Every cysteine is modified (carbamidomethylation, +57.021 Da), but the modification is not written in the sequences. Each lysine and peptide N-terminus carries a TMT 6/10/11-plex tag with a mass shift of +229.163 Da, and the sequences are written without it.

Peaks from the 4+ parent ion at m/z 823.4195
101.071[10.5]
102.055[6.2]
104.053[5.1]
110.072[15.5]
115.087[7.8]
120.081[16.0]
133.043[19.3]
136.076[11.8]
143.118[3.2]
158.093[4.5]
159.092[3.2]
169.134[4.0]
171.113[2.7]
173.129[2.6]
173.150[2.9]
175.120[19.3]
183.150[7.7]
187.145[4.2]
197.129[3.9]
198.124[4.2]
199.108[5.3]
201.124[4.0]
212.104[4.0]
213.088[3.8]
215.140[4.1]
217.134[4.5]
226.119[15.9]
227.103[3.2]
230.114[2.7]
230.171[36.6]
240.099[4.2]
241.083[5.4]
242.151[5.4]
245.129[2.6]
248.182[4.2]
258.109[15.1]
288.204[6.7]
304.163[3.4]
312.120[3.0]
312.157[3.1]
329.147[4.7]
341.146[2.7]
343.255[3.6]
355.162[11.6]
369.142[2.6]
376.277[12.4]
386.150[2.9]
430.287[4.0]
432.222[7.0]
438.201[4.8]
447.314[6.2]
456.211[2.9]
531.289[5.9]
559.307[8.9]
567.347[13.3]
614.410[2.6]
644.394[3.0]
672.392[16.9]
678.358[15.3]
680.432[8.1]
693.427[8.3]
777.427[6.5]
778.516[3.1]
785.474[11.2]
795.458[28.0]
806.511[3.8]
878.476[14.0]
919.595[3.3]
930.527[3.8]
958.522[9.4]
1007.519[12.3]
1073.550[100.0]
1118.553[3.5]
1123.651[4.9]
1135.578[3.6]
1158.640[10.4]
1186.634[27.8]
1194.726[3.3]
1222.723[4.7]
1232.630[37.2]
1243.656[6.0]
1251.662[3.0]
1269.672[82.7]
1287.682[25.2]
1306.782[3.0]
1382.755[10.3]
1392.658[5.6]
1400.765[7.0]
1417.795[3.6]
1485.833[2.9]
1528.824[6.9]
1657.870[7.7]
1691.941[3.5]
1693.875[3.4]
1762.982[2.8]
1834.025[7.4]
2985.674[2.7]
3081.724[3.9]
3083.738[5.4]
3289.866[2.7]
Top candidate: LSHLDYDITLQEAGLCPQETVFVQER (prob. 0.99)
Elemental formula: C142[13C]4H229N36[15N]O47S
Theoretical neutral mass: 3289.6492 Da
Precursor mass error: -0.1 ppm
Explained intensity: 75%
Protein match: UBX domain-containing protein 7 (UBXN7, O94888)
Location: 463-488
Taxon: Homo sapiens
Observed mass: 3289.649 Da
Ions assigned: 175.120 = y1; 304.163 = y2; 432.222 = y3; 531.289 = y4; 678.358 = y5; 777.427 = y6; 878.476 = y7; 1007.519 = y8; 1135.578 = y9; 1232.630 = y10; 1392.658 = y11; 343.255 = b1; 430.287 = b2; 567.347 = b3; 680.432 = b4; 795.458 = b5; 958.522 = b6; 1073.550 = b7; 1186.634 = b8; 1287.682 = b9; 1400.765 = b10; 1528.824 = b11; 1657.870 = b12; 158.093 = y1-NH3; 1118.553 = y9-NH3; 1269.672 = b9-H2O; 1382.755 = b10-H2O; 930.527 = a6; 1158.640 = a8; 143.118 = internal GL-CO; 171.113 = internal GL; 173.129 = internal TV-CO; 187.145 = internal IT-CO; 197.129 = internal IT-H2O; 198.124 = internal PQ-CO; 201.124 = internal TV; 215.140 = internal IT; 226.119 = internal PQ; 230.114 = internal QE-CO; 240.099 = internal QE-H2O; 242.151 = internal LQ; 258.109 = internal QE; 329.147 = internal QEA; 355.162 = internal PQE; 386.150 = internal CPQ; 456.211 = internal PQET; 101.071 = Imm-Q; 102.055 = Imm-E; 110.072 = Imm-H; 120.081 = Imm-F; 133.043 = Imm-C(cam); 136.076 = Imm-Y; 230.171 = tag ion

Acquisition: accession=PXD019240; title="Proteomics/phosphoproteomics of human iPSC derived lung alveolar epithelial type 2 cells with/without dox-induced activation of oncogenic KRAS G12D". The biological material was derived from Homo sapiens. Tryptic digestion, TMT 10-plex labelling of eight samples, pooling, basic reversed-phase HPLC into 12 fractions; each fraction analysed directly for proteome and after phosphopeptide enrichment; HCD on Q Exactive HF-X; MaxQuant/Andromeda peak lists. The sample: strain: iPSC line with NKX2-1 GFP and SFTPC tdTomato reporters; material: iPSC-derived alveolar epithelial type 2 cells; genotype: doxycycline-inducible KRAS G12D in AAVS1; extract: whole proteome; tmt mix: doxycycline vs vehicle. Digestion was done with trypsin. Tandem mass spectra were obtained on Q Exactive HF-X. Peaks come from MaxQuant's processed lists, in which most multiply charged fragments are given as 1+.